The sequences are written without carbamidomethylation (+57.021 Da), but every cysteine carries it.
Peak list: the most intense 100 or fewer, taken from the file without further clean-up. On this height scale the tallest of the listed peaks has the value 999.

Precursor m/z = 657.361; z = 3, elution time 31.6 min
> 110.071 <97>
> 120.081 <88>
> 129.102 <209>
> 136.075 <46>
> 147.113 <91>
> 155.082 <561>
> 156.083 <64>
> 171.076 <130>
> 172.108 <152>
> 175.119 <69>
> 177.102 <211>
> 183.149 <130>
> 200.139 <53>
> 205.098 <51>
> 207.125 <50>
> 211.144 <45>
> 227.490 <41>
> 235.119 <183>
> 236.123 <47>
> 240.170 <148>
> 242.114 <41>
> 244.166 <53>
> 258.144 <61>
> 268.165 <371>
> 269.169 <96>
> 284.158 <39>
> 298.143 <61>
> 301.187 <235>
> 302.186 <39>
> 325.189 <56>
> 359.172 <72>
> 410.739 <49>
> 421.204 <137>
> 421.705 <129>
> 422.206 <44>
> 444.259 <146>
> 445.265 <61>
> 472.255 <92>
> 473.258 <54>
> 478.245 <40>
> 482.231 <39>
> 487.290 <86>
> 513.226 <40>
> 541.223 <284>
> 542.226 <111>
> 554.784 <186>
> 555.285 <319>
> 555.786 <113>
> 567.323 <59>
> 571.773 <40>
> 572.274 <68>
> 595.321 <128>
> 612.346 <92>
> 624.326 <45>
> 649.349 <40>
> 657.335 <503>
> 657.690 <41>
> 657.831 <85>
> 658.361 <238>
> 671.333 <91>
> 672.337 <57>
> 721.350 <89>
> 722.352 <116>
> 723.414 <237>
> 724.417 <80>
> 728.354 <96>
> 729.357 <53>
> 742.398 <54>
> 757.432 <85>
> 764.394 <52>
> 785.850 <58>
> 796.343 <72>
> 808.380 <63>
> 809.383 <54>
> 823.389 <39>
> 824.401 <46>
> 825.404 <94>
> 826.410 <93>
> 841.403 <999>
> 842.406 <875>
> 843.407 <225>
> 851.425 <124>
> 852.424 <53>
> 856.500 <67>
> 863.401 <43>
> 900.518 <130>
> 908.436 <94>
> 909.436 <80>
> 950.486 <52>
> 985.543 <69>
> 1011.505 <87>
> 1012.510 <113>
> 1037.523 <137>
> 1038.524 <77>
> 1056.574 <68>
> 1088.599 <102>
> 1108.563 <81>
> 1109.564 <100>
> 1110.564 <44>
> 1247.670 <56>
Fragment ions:
147.113 → y1
487.290 → y5
764.394 → y7
851.425 → y8
950.486 → y9
1037.523 → y10
1247.670 → y12
624.326 → y12 2+
482.231 → b4
595.321 → b5
723.414 → b6
410.739 → b7 2+
742.398 → b13 2+
129.102 → y1-H2O
200.139 → y2-H2O
301.187 → y3-H2O
567.323 → a5
985.543 → precursor 2+
136.075 → imm(Y)
724.417 → b6 isotope
852.424 → y8 isotope
1038.524 → y10 isotope
Suggested sequence: (+26)-RDPSLKPLSVSYNPATAK
Certainty: more likely than not
Other candidates: none

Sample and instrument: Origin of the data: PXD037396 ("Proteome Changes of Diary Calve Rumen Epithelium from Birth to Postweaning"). Species: Bos taurus. Conditions of this sample: strain: Holstein; material: rumen epithelium. The protease here was trypsin. Spectra were recorded on Q Exactive HF using HCD fragmentation.